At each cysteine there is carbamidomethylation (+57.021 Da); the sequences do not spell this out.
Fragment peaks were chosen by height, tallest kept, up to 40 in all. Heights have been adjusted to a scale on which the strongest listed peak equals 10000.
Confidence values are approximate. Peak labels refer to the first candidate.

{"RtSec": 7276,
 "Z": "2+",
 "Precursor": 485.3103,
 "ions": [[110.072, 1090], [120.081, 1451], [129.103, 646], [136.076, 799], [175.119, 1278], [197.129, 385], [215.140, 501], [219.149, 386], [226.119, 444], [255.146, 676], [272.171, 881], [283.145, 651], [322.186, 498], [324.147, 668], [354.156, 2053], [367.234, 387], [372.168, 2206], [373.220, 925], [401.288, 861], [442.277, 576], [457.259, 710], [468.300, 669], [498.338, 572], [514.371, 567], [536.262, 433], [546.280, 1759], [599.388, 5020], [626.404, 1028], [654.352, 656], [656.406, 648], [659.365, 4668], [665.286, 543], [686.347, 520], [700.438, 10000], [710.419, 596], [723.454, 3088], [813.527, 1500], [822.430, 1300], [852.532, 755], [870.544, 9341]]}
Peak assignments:
y6: 700.438
y8: 870.544
y5: 599.388
y7: 813.527
y1: 175.119
y3: 373.220
y2: 272.171
y8-H2O: 852.532
y2-NH3: 255.146
a2: 129.103
LT internal: 215.140
LT-H2O internal: 197.129
Peptide call: VGLTLLTPR [99%]
Precursor error: +4.3 ppm
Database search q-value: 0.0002
Protein: Nop14-like family protein (BN1205_097160, B6K901)
Location: 1072-1080
Precursor neutral mass: 968.606 Da

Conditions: Species in the dataset: Homo sapiens and Toxoplasma gondii RH. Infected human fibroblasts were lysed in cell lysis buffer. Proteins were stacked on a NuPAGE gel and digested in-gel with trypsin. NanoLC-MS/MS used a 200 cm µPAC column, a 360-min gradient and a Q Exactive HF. Experimental condition: strain: RH AP2XII-1 mAID / AP2XI-2 mAID; material: infected human foreskin fibroblast cells; genotype: AP2XII-1 and AP2XI-2 conditional double knockdown (auxin-inducible degron); treatment: indole-3-acetic acid (AP2 depletion); time: 48 h; medium: DMEM with 10% fetal bovine serum. Proteins were proteolysed with trypsin. The peptides were measured on Q Exactive HF.